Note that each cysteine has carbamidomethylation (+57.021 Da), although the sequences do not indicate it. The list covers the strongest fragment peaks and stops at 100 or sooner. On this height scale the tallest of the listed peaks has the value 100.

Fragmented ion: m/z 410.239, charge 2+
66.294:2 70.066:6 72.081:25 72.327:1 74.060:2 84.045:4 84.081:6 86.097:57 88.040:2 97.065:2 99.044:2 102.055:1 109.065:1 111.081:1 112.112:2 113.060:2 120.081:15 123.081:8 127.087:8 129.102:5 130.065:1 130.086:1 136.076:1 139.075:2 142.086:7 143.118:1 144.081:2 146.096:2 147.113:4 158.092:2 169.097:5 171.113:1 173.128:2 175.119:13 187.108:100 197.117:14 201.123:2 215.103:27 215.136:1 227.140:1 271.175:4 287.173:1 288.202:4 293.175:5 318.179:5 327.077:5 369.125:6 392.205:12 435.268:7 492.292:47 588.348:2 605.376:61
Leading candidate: DVLGFLR
Reliability: 99%
Chemical formula: C38H62N10O10; Share of listed intensity explained: 75%; Cleavages seen: 5 of 6; Observed mass: 818.463 Da; Order not fixed by the main ion series: D1-V2
Identified fragments:
a2 187.108
y5 605.376
imm. L/I 86.097
y4 492.292
b2 215.103
imm. V 72.081
imm. F 120.081
y1 175.119
y3 435.268
LGF internal 318.179
y2 288.202
y2-NH3 271.175
a1 88.040
y1-NH3 158.092
y5-NH3 588.348
LG internal 171.113
LG-CO internal 143.118

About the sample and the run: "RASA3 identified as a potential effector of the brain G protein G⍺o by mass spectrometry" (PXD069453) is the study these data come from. Sample: Mus musculus. Conditions of this sample: material: whole brain lysate immunoprecipitate; treatment: anti-Gαo IP, GTPγS; dose: 100 µM nucleotide; extract: gel plug in-gel tryptic digest. The sample was digested using trypsin. MS/MS acquired on Q Exactive Plus.